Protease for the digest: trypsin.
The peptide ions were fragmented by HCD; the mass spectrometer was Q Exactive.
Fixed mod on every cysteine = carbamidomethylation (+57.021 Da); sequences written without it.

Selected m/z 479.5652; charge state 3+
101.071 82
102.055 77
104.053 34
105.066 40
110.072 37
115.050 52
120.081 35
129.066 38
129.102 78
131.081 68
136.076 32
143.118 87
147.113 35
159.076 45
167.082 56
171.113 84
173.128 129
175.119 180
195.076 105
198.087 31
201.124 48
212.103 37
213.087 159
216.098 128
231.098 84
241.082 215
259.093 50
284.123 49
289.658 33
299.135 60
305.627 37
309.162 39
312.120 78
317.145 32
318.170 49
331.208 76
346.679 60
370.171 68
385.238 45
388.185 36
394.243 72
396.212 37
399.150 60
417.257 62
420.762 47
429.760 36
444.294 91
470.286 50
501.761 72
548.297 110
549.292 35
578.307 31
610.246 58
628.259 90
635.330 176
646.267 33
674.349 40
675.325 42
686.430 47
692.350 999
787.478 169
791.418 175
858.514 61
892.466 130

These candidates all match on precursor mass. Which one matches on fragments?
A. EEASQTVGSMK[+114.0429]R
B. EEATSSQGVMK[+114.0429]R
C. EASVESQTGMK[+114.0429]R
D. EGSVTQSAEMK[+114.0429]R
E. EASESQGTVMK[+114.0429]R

A; EEASQTVGSMK[+114.0429]R.

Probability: 0.99
Assignments: Imm-Q 101.071 | a1 102.055 | Imm-M 104.053 | internal AS-28 131.081 | internal AS 159.076 | internal TV-28 173.128 | y1 175.119 | internal SQ-18 198.087 | internal TV 201.124 | internal SQ 216.098 | a2 231.098 | b2-18 241.082 | b2 259.093 | internal SQT-18 299.135 | y4-18^2+ 309.162 | b3-18 312.120 | internal SQT 317.145 | y4^2+ 318.170 | y5^2+ 346.679 | internal ASQT 388.185 | y6^2+ 396.212 | b4-18 399.150 | y2 417.257 | y8-18^2+ 501.761 | y3 548.297 | b6-18 628.259 | y4 635.330 | b6 646.267 | y5-17 675.325 | y5 692.350 | y6 791.418 | y7 892.466